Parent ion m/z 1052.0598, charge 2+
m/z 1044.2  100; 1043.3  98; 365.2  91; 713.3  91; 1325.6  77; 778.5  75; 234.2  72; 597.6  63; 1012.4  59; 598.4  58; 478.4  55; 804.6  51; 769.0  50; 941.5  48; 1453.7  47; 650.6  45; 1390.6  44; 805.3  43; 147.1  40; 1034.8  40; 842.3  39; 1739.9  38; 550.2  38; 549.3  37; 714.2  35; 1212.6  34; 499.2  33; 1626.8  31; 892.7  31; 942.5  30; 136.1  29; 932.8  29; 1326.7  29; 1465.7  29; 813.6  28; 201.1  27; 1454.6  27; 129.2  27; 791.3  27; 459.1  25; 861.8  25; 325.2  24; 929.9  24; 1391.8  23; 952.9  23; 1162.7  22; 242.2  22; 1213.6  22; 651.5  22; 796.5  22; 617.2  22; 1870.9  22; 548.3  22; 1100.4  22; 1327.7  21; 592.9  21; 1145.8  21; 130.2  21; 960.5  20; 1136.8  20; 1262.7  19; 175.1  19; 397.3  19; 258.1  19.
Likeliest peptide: NLRDVDEVASLLQTAIMSK (0.99)
Elemental formula: C89H155N25O31S; Matched intensity: 53%; Bonds covered: 14 of 18; Observed mass: 2102.105 Da; Order not fixed by the main ion series: N1-D4, V5-D6
Assignments:
147.1  y1
234.2  y2
365.2  y3
478.4  y4
549.3  y5
650.6  y6
778.5  y7
1162.7  y11
1390.6  y13
499.2  b4
713.3  b6
842.3  b7
941.5  b8
1012.4  b9
550.2  b10^2+
1212.6  b11
1325.6  b12
1453.7  b13
813.6  b15^2+
129.2  y1-H2O
1043.3  precursor-H2O^2+
651.5  y6 isotope
714.2  b6 isotope
942.5  b8 isotope
1213.6  b11 isotope
1326.7  b12 isotope
1454.6  b13 isotope

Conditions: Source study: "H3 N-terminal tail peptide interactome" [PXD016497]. Taxon: Xenopus laevis. Protein digestion was performed with trypsin. Fragmentation was carried out by HCD, with Orbitrap Fusion as the instrument. Low-resolution MS/MS; allow 0.5 m/z on fragment masses.